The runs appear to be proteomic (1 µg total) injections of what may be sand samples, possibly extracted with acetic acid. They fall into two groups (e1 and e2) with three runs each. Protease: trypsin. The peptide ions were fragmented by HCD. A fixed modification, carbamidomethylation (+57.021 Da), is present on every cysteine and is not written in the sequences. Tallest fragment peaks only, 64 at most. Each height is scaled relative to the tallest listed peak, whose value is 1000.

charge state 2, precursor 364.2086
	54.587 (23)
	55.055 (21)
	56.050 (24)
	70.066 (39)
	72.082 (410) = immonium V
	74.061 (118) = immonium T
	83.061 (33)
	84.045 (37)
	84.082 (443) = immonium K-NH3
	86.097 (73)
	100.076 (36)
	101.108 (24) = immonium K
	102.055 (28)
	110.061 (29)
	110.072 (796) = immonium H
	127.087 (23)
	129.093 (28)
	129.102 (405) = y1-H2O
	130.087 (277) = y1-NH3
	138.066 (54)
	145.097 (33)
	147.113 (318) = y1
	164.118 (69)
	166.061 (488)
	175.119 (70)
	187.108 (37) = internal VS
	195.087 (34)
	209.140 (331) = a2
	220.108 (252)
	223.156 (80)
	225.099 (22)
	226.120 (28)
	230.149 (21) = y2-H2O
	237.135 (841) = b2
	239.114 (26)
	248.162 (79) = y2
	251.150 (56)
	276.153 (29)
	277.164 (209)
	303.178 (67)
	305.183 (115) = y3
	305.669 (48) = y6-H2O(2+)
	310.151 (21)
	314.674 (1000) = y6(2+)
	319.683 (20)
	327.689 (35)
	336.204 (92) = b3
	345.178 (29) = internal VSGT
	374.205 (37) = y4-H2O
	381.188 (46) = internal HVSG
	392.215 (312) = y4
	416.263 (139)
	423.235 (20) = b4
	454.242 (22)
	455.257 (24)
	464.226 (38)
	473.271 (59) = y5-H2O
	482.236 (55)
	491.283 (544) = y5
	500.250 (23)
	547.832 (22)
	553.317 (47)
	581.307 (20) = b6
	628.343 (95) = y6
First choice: VHVSGTK
Chance of being right: 99%
Intensity explained: 73%
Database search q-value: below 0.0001
Residues the ladder does not order: none